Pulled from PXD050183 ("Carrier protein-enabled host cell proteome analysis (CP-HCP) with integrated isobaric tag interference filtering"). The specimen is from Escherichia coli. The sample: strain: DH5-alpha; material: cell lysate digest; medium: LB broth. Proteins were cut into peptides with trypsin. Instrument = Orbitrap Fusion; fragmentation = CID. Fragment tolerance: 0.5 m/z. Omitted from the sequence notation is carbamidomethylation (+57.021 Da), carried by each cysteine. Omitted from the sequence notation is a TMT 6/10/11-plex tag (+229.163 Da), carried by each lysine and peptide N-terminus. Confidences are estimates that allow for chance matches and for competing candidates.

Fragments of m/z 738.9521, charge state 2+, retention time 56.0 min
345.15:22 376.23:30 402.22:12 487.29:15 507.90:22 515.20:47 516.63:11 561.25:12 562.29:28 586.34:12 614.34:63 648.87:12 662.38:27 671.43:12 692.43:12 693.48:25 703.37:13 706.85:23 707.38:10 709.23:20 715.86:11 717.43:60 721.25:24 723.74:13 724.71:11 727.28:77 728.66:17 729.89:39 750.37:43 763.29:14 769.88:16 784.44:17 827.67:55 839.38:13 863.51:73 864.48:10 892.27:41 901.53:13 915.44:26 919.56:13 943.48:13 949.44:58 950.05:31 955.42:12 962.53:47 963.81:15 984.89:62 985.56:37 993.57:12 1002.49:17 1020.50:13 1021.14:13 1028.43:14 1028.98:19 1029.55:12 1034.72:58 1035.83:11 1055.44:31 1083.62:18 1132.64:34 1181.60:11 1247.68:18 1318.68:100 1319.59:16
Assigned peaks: b1 345.15, y1 376.23, b2 402.22, a3 487.29, b3 515.20, y3 562.29, a4 586.34, b4 614.34, y4 693.48, b5 727.28, precursor-18(2+) 729.89, y5 750.37, b6 784.44, y6 863.51, y6+i 864.48, b7 915.44, y7 962.53, b8 1002.49, b9-18 1083.62, y9 1132.64
Potential peptides:
* DGLVLGMSVK (prob. 99%)
Molecular formula: C60[13C]8H119N13[15N]2O18S; Calculated monoisotopic mass: 1475.8787 Da; Mass error: +7.4 ppm; Bond coverage: 9 of 9; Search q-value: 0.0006; From protein: Ribose import ATP-binding protein RbsA 1 (rbsA1, Q8XAW7); Species: Escherichia coli; Precursor neutral mass: 1475.890 Da; Order not fixed by the main ion series: none